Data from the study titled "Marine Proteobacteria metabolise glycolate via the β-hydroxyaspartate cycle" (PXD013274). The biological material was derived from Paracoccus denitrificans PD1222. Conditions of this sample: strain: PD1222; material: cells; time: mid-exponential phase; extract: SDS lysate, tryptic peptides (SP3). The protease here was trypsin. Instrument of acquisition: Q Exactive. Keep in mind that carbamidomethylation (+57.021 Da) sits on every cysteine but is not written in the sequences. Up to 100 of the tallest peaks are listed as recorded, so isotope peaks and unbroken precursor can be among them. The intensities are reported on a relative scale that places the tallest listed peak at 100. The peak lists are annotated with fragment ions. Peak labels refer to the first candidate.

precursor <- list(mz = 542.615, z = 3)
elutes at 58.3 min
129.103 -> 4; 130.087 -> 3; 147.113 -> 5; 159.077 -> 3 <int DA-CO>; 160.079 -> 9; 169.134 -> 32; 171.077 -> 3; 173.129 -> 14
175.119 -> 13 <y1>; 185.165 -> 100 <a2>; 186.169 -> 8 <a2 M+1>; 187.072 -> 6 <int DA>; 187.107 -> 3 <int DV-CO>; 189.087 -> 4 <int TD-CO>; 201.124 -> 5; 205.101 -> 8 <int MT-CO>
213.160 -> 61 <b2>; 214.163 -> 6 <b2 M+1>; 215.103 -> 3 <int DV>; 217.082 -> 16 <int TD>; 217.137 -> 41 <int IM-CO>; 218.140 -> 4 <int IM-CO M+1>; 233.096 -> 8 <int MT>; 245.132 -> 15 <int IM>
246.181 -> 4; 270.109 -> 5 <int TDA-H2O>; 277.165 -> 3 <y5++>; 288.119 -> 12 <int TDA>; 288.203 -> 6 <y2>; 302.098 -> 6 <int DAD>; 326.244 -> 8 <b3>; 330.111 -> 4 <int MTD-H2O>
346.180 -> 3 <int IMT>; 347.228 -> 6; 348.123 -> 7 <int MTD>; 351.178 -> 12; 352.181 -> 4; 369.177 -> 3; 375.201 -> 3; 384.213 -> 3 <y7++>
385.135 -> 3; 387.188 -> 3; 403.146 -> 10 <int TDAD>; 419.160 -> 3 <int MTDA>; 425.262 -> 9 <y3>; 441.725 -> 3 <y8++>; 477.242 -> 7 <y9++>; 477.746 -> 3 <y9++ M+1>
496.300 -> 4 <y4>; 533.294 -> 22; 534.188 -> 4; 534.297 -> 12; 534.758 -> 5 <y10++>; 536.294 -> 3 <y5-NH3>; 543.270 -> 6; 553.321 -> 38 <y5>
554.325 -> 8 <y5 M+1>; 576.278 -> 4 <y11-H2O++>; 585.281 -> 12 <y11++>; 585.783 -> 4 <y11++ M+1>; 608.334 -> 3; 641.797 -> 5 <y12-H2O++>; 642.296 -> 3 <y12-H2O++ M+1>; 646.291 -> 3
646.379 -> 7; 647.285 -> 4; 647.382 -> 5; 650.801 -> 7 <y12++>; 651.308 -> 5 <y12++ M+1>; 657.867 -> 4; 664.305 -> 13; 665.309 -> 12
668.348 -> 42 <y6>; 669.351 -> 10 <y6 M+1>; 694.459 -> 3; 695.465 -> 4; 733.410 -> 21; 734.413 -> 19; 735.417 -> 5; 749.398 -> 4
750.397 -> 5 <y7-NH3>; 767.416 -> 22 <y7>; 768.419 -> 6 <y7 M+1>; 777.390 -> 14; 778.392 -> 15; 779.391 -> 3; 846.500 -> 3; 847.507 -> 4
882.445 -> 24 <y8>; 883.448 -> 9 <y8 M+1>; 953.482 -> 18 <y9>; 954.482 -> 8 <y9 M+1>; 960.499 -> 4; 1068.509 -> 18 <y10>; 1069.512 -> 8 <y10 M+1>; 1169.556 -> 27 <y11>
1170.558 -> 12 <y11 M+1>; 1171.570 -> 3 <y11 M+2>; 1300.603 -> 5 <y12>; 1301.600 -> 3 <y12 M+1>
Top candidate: IVIMTDADVDGAHIR
Chance of being right: 0.99
Chemical formula: C69H116N20O23S
Monoisotopic mass: 1624.8243 Da
Source protein: DNA gyrase subunit B (gyrB, A1AZ36)
Location: 508-522
Observed mass: 1624.823 Da
Likely interfering peptide: VNHPSEILSIGETVK, 3+, precursor 541.63. Ions: 147.113 y1, 246.181 y2, 347.228 y3, 351.178 b3, 533.294 y5, 646.379 y6, 664.305 b6, 733.410 y7, 777.390 b7